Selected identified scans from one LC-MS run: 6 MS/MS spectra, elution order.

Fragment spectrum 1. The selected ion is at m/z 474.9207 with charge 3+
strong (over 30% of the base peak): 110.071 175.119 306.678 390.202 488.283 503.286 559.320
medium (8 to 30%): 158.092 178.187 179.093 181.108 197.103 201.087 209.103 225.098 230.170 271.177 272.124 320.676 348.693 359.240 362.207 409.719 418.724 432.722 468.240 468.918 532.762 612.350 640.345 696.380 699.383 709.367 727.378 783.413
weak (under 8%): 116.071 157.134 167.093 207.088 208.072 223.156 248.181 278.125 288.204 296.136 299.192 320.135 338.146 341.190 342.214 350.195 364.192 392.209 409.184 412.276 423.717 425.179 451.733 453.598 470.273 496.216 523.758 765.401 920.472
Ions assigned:
175.119 → y1 +R
288.204 → y2 +L
359.240 → y3 +A
488.283 → y4 +E
559.320 → y5 +A
696.380 → y6 +H
348.693 → y6^2+
783.413 → y7 +S
392.209 → y7^2+
920.472 → y8 +H
390.202 → b1 +(tmt)-C(cam)
503.286 → b2 +L
640.345 → b3 +H
320.676 → b3^2+
727.378 → b4 +S
364.192 → b4^2+
432.722 → b5^2+ +H
468.240 → b6^2+ +A
532.762 → b7^2+ +E
158.092 → y1-NH3
271.177 → y2-NH3
342.214 → y3-NH3
470.273 → y4-H2O
765.401 → y7-H2O
451.733 → y8-H2O^2+
709.367 → b4-H2O
423.717 → b5-H2O^2+
523.758 → b7-H2O^2+
362.207 → a1
612.350 → a3
699.383 → a4
468.918 → precursor-H2O^3+
181.108 → int(HA-CO)
197.103 → int(HS-CO)
201.087 → int(AE)
207.088 → int(HS-H2O)
209.103 → int(HA)
225.098 → int(HS)
272.124 → int(AEA)
278.125 → int(SHA-H2O)
296.136 → int(SHA)
320.135 → int(HAE-H2O)
338.146 → int(HAE)
409.184 → int(HAEA)
425.179 → int(SHAE)
110.071 → imm. H
230.170 → tag ion
ID: (tmt)-C(cam)LHSHAEALR - 0.99

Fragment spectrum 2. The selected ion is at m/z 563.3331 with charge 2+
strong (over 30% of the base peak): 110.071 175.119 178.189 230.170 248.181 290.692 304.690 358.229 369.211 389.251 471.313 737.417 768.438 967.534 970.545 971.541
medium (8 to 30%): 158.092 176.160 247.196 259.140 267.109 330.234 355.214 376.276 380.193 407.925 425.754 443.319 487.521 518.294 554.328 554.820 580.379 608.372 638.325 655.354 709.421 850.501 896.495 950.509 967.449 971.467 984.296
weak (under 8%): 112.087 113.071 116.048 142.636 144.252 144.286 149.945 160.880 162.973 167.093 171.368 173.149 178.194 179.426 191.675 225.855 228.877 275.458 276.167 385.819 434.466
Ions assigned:
175.119 → y1 +R
276.167 → y2 +T
389.251 → y3 +I
518.294 → y4 +E
655.354 → y5 +H
768.438 → y6 +L
358.229 → b1 +(tmt)-Q
471.313 → b2 +L
608.372 → b3 +H
737.417 → b4 +E
369.211 → b4^2+
850.501 → b5 +I
425.754 → b5^2+
158.092 → y1-NH3
259.140 → y2-NH3
638.325 → y5-NH3
330.234 → a1
443.319 → a2
580.379 → a3
709.421 → a4
554.328 → precursor-H2O^2+
554.820 → precursor-NH3^2+
267.109 → int(HE)
380.193 → int(LHE)
110.071 → imm. H
112.087 → imm. R-NH3
230.170 → tag ion
ID: (tmt)-QLHEITR - 0.99

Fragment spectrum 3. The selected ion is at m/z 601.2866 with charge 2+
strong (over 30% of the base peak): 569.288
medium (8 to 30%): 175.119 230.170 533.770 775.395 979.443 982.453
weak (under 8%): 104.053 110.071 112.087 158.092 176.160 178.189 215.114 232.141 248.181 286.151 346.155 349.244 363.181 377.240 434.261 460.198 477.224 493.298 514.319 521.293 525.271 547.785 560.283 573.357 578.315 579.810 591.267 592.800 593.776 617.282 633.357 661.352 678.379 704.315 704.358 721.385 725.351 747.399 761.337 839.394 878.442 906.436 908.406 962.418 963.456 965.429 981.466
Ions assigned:
175.119 → y1 +R
232.141 → y2 +G
363.181 → y3 +M
477.224 → y4 +N
377.240 → b1 +(tmt)-F
434.261 → b2 +G
521.293 → b3 +S
578.315 → b4 +G
725.351 → b5 +M(ox)
839.394 → b6 +N
158.092 → y1-NH3
215.114 → y2-NH3
346.155 → y3-NH3
460.198 → y4-NH3
617.282 → y6-CH4SO
704.315 → y7-CH4SO
761.337 → y8-CH4SO
661.352 → b5-CH4SO
775.395 → b6-CH4SO
906.436 → b7-CH4SO
963.456 → b8-CH4SO
349.244 → a1
493.298 → a3
569.288 → precursor-CH4SO^2+
104.053 → imm. M
112.087 → imm. R-NH3
230.170 → tag ion
ID: (tmt)-FGSGM(ox)NMGR - 0.99

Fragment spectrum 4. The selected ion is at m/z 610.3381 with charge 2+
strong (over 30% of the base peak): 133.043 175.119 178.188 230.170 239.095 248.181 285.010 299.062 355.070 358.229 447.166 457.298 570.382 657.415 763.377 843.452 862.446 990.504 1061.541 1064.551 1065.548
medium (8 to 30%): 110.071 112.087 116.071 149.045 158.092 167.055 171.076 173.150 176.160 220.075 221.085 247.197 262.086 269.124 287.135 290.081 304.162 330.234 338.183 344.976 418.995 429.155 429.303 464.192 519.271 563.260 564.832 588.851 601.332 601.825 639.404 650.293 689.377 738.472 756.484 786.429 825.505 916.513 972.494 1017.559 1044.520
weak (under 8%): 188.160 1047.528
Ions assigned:
175.119 → y1 +R
304.162 → y2 +E
464.192 → y3 +C(cam)
563.260 → y4 +V
650.293 → y5 +S
763.377 → y6 +I
862.446 → y7 +V
358.229 → b1 +(tmt)-Q
457.298 → b2 +V
570.382 → b3 +I
657.415 → b4 +S
756.484 → b5 +V
916.513 → b6 +C(cam)
158.092 → y1-NH3
287.135 → y2-NH3
447.166 → y3-NH3
639.404 → b4-H2O
738.472 → b5-H2O
330.234 → a1
429.303 → a2
601.332 → precursor-H2O^2+
601.825 → precursor-NH3^2+
262.086 → int(C(cam)E-CO)
290.081 → int(C(cam)E)
112.087 → imm. R-NH3
133.043 → imm. C(cam)
230.170 → tag ion
ID: (tmt)-QVISVC(cam)ER - 0.99

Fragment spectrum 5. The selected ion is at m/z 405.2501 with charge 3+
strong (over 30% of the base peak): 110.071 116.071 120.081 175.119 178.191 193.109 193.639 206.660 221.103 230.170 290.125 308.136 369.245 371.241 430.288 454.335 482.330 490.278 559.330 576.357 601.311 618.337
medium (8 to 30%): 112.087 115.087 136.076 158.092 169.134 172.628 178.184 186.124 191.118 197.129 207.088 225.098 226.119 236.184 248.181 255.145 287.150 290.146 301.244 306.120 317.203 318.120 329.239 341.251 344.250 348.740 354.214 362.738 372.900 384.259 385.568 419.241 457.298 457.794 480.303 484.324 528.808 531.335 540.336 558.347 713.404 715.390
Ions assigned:
116.071 → y1 +P
419.241 → y3 +FR
490.278 → y4 +A
618.337 → y5 +Q
715.390 → y6 +P
193.639 → b1^2+ +(tmt)-R
362.738 → b4^2+ +LPQ
255.145 → y2-NH3
601.311 → y5-NH3
482.330 → b2-NH3
112.087 → imm. R-NH3
120.081 → imm. F
230.170 → tag ion
ID: (tmt)-RLPQAFRP - 0.99

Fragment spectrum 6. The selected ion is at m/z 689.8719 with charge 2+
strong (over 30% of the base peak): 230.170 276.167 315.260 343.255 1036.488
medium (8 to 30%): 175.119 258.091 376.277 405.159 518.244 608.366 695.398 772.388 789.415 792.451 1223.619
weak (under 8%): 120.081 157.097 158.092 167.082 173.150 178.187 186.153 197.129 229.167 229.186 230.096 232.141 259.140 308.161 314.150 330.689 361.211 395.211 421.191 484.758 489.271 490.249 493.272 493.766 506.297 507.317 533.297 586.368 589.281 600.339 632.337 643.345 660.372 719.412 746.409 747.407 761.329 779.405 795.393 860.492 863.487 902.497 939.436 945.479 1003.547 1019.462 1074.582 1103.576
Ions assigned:
175.119 → y1 +R
276.167 → y2 +T
632.337 → y6
779.405 → y7 +F
939.436 → y8 +C(cam)
1036.488 → y9 +P
343.255 → b1 +(tmt)-I
600.339 → b3 +PC(cam)
747.407 → b4 +F
860.492 → b5 +L
1103.576 → b8 +AGD
158.092 → y1-NH3
259.140 → y2-NH3
308.161 → y6-NH3^2+
1019.462 → y9-NH3
315.260 → a1
719.412 → a4
230.096 → int(PC(cam)-CO)
258.091 → int(PC(cam))
405.159 → int(PC(cam)F)
421.191 → int(C(cam)FL)
518.244 → int(PC(cam)FL)
589.281 → int(PC(cam)FLA)
120.081 → imm. F
230.170 → tag ion
ID: (tmt)-IPC(cam)FLAGDTR - 0.99

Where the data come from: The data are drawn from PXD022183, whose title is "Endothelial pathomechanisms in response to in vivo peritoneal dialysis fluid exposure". Taxon: Homo sapiens. The peptides result from digestion with trypsin. MS instrument: Q Exactive | fragmentation: HCD.